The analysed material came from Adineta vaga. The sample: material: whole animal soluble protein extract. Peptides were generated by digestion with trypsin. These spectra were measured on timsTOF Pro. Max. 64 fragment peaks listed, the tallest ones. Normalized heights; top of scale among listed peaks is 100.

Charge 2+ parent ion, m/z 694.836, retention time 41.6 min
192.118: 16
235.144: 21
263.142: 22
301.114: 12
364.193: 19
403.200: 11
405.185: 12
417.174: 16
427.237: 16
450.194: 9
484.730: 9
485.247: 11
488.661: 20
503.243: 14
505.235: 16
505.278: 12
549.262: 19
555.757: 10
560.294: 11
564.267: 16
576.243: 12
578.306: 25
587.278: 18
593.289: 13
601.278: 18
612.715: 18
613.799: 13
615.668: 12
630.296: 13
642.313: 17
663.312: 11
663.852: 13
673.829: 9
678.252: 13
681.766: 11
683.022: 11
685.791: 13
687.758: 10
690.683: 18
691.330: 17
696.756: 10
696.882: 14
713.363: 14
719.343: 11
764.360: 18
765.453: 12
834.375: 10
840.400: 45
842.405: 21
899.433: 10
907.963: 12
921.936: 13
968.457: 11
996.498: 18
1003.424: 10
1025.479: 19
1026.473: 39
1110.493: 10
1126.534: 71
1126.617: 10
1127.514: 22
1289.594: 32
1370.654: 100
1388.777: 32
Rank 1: VYTGQFDQFQR
ID confidence: 0.99
Elemental formula: C63H89N17O19 | Calculated monoisotopic mass: 1387.6521 Da | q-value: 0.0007 | Measured neutral mass: 1387.657 Da
Matched peaks:
ion	m/z
y9	1126.534
y6	840.400
y10	1289.594
y4	578.306
b2	263.142
a2	235.144
b5	549.262
b3	364.193
y8	1025.479
y7	968.457
b4-H2O	403.200
y4-H2O	560.294
y7++	484.730